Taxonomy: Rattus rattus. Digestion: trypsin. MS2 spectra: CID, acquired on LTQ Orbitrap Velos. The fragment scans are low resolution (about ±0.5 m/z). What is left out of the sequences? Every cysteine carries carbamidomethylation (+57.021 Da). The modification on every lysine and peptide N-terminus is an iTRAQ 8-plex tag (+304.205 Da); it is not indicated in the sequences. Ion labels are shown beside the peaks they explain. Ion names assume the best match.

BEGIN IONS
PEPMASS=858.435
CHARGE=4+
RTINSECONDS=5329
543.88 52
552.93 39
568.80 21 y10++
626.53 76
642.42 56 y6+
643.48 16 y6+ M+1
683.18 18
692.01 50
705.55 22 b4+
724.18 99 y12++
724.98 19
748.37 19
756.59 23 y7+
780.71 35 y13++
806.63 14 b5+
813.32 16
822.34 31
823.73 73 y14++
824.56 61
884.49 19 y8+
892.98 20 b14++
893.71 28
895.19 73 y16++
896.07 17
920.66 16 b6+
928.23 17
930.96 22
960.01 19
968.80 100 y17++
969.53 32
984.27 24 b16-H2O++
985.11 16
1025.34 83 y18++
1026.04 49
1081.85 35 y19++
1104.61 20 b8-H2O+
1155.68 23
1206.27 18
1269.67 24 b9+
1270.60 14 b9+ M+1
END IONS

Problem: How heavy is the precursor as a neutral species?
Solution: First m/z − 1.00728, then × 4: 3429.711 Da.

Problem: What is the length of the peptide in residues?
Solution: The peptide has 28 residues.

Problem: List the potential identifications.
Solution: SVDVTNTTFLLM[Oxidation]AASIYFHDQNPDAALR [confident, 99%]

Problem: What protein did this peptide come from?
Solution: Coatomer subunit epsilon (Cope, A6KA59, Rattus norvegicus), residues 111 to 138; number of other genes with the same peptide: 1.